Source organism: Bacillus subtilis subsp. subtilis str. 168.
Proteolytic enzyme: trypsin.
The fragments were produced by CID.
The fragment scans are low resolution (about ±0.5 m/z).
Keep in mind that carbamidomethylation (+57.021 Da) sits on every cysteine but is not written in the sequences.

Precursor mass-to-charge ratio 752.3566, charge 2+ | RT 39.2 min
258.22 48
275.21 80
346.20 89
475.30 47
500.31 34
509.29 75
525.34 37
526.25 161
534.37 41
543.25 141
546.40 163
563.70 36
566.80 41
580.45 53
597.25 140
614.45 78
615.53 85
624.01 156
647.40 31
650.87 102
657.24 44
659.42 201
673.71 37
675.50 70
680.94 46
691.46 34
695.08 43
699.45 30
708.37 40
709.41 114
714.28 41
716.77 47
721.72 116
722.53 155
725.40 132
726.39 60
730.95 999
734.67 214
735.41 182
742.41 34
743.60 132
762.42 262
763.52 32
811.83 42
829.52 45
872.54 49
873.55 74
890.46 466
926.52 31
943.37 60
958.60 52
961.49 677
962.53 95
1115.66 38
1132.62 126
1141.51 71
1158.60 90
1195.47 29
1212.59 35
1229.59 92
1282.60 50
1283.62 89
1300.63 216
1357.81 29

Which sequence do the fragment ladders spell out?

The precursor at m/z 752.3566, charge 2+, has a neutral mass of 1502.699 Da.

The y series goes from the C-terminus, and its starting value is water plus a proton (19.018):
y ion 275.21: +256.19 = a mass that would fit K/Q + K/Q
y ion 346.20: +70.99 = A
y ion 475.30: +129.10 = E
y ion 546.40: +71.10 = A
y ion 675.50: +129.10 = E
y ion 762.42: +86.92 = S
y ion 890.46: +128.04 = K/Q
y ion 961.49: +71.03 = A
y ion 1132.62: +171.13 = perhaps G + N (order unknown)
Delta (MH+ - last y): 371.09 = a gap, not read here

The b series goes from the N-terminus, and its starting value is a proton (1.007):
b ion 543.25: +542.24 = a gap, not read here
b ion 614.45: +71.20 = A
b ion 742.41: +127.96 = K/Q
b ion 829.52: +87.11 = S
b ion 958.60: +129.08 = E
b ion 1158.60: +200.00 = perhaps A + E, or L/I + S, or T + V (order unknown)
b ion 1229.59: +70.99 = A
b ion 1300.63: +71.04 = A
MH+ less water exceeds the last b ion by 185.07, corresponding to perhaps A + N, or G + K/Q (order unknown)

The steps fix <gap 371.09><gap 171.13>A(K/Q)SEAEAA<gap 185.07>, where a mass stands for residues that they leave open.

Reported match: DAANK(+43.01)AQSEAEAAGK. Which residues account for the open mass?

DAAN accounts for the 371.09 gap (calc. 371.144).
K(+43.01) accounts for the 171.13 gap (calc. 171.101).
GK accounts for the 185.07 gap (calc. 185.116).
The peptide's calculated mass is 1502.696 Da.

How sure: strong
What each peak is:
275.21,y3
346.20,y4
475.30,y5
546.40,y6
675.50,y7
762.42,y8
890.46,y9
961.49,y10
1132.62,y11
566.80,y11^2+
624.01,y12^2+
659.42,y13^2+
695.08,y14^2+
543.25,b5
614.45,b6
742.41,b7
829.52,b8
958.60,b9
1158.60,b11
1229.59,b12
1300.63,b13
872.54,y9-H2O
1115.66,y11-NH3
525.34,b5-H2O
526.25,b5-NH3
597.25,b6-NH3
725.40,b7-NH3
1141.51,b11-NH3
1212.59,b12-NH3
1282.60,b13-H2O
1283.62,b13-NH3
743.60,precursor-H2O^2+
726.39,b7-NH3 iso1
763.52,y8 iso1
962.53,y10 iso1